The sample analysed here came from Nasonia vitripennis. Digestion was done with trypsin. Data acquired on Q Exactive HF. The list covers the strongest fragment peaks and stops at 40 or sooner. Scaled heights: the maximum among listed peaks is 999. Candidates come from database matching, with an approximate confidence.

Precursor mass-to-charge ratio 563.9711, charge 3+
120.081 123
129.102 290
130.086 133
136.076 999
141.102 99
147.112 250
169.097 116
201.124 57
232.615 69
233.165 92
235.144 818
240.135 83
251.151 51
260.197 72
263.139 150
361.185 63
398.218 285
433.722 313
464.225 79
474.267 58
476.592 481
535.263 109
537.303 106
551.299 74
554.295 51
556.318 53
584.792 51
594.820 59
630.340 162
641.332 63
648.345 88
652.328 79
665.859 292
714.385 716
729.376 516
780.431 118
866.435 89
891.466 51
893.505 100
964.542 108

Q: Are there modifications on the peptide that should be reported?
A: No reportable modification.

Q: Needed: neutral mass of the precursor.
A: Evaluating 3 × (m/z − 1.00728) gives 1688.891 Da.

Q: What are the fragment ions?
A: 147.112 y1 +K, 260.197 y2 +I, 537.303 y4 +YN, 652.328 y5 +D, 780.431 y6 +K, 893.505 y7 +I, 964.542 y8 +A, 551.299 y9^2 +H, 594.820 y10^2 +S, 630.340 y11^2 +A, 665.859 y12^2 +A, 714.385 y13^2 +P, 476.592 y13^3, 263.139 b2 +YV, 129.102 y1-H2O, 130.086 y1-NH3, 474.267 y8-NH3^2, 235.144 a2, 141.102 PA-CO internal, 169.097 PA internal, 240.135 PAA internal, 464.225 PAASH internal, 535.263 PAASHA internal, 136.076 imm. Y

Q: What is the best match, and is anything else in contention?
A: YVPAASHAIKDYNIK
Conf.: very strong